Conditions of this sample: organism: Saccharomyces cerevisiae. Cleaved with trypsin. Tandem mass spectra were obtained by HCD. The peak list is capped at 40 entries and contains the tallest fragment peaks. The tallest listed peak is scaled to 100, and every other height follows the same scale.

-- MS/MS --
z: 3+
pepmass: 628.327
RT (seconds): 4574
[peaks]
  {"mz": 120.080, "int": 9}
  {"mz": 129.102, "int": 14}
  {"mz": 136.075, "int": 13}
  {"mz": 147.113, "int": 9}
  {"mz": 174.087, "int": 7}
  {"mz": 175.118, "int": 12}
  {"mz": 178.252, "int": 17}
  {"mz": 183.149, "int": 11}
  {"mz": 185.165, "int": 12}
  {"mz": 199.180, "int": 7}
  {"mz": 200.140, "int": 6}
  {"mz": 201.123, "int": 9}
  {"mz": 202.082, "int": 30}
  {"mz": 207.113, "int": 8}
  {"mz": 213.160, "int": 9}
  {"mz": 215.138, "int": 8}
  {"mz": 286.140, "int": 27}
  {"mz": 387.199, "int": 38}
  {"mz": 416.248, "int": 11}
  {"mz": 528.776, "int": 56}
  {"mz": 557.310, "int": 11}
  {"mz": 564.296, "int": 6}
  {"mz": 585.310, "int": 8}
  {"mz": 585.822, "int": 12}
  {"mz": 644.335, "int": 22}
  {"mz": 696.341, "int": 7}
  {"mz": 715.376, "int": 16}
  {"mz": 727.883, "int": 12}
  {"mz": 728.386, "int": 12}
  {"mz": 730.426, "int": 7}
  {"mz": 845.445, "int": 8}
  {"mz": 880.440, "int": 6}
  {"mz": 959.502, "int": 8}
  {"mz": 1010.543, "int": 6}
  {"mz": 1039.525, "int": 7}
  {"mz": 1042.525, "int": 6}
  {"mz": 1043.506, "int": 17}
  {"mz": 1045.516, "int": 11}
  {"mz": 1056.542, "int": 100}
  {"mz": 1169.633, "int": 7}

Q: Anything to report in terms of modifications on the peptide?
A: Modifications to report: none.

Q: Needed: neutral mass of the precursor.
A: From (m/z − 1.00728) × 3 we get 1881.959 Da.

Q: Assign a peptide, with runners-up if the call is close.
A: {"NSNLGDIIPNDQGEIKR": "firm"}

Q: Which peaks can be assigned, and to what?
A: 174.09 -> a2, 175.12 -> y1, 200.14 -> y3-NH3++, 202.08 -> b2, 286.14 -> internal LGD, 528.78 -> y9++, 585.31 -> y10++, 727.88 -> y13++, 728.39 -> y13++ isotope, 730.43 -> y6, 845.45 -> y7, 959.50 -> y8, 1039.53 -> y9-NH3, 1056.54 -> y9, 1169.63 -> y10